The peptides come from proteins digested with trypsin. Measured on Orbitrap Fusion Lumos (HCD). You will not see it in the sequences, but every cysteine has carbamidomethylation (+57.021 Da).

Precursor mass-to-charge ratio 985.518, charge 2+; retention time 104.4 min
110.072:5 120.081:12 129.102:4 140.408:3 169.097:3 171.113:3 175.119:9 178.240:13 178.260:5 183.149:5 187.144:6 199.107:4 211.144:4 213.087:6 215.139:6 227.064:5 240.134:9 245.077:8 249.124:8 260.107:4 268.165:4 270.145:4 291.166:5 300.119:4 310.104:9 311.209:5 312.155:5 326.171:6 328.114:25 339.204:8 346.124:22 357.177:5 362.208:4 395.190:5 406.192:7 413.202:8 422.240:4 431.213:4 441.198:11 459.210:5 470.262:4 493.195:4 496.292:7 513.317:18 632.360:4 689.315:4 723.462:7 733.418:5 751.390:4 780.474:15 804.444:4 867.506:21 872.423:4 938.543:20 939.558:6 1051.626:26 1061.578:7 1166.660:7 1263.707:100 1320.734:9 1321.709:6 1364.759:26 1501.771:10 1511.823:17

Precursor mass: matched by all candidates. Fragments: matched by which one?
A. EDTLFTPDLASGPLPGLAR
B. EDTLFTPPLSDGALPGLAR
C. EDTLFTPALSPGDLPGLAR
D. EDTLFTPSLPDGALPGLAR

Choose A, EDTLFTPDLASGPLPGLAR. Per candidate, the matched b and y ions number 14 for A, 10 for B, 10 for C and 10 for D.

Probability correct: 0.99
Peak annotations:
* 120.081 = F immonium
* 171.113 = internal GL
* 175.119 = y1
* 187.144 = internal TL-CO
* 199.107 = internal TP
* 213.087 = internal PD
* 215.139 = internal TL
* 227.064 = b2-H2O
* 245.077 = b2
* 249.124 = internal FT
* 268.165 = internal GPL
* 326.171 = internal PDL
* 328.114 = b3-H2O
* 339.204 = internal PGLA
* 346.124 = b3
* 362.208 = internal TLF
* 431.213 = a4
* 441.198 = b4-H2O
* 459.210 = b4
* 496.292 = y5-NH3
* 513.317 = y5
* 632.360 = y13(2+)
* 689.315 = b6-H2O
* 780.474 = y8
* 804.444 = y16-NH3(2+)
* 867.506 = y9
* 938.543 = y10
* 1051.626 = y11
* 1166.660 = y12
* 1263.707 = y13
* 1364.759 = y14
* 1511.823 = y15
Likely interfering peptide: IPTASPDDISGLATLIDSGK, 2+, precursor 986.02. Ions: b2 211.144, y3 291.166, y4 406.192, b5 470.262, y11 1061.578, y15 1501.771